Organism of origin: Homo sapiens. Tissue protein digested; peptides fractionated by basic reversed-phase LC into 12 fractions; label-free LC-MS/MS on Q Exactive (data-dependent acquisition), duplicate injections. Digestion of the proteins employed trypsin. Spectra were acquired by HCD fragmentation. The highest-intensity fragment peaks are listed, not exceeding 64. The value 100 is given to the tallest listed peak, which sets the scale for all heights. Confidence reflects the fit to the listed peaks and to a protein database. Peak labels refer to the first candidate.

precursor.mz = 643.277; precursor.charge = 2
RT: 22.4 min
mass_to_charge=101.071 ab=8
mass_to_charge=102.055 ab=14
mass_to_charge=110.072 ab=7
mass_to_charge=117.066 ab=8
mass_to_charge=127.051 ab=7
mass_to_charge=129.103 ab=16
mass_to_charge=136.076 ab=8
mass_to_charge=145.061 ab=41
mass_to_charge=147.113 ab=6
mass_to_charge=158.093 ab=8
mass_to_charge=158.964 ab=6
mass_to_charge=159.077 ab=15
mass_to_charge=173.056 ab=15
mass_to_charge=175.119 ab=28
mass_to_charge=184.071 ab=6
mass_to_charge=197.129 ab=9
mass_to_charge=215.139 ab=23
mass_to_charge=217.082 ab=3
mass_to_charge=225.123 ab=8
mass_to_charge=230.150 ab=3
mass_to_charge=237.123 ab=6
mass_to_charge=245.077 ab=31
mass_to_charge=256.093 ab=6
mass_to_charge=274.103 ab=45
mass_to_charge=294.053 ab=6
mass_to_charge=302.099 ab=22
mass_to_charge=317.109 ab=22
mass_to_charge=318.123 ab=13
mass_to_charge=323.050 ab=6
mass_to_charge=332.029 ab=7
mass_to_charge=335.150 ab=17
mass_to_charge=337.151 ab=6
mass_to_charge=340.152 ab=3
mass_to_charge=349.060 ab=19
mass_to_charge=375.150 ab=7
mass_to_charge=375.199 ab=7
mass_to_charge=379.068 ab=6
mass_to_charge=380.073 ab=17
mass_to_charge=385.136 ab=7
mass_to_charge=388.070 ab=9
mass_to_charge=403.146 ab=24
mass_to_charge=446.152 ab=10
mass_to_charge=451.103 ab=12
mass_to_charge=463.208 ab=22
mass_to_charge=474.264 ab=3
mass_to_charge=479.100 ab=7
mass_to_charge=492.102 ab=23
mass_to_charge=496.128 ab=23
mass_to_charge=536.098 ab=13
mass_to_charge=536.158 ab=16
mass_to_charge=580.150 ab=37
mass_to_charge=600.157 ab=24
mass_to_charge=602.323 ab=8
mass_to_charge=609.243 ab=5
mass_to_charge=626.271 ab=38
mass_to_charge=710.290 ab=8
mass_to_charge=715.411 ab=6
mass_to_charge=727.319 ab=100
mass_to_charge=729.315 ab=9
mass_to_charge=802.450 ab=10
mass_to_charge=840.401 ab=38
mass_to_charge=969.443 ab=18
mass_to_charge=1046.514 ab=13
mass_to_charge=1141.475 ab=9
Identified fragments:
immonium Q 101.07
immonium E 102.06
a1 117.07
immonium Y 136.08
b1 145.06
y1-NH3 158.09
internal-GD 173.06
y1 175.12
b2-H2O 184.07
internal-IT-H2O 197.13
internal-IT 215.14
internal-DE-CO 217.08
internal-DE 245.08
internal-GDE 302.10
b3 317.11
y2-NH3 318.12
y2 335.15
b4 446.15
y3 463.21
y4-NH3 609.24
y4 626.27
y5-NH3 710.29
y5 727.32
y6 840.40
y7 969.44
Hits:
1) [Carbamyl]-TGDEITYQC[Carbamidomethyl]R	very high
Mods: carbamylation on the N-terminus and carbamidomethylation on C9
Monoisotopic mass: 1284.5405 Da
Cleavages seen: 8 of 9
Source protein: Complement factor H (CFH, P08603)
Residues whose order the peaks leave open: G2-D3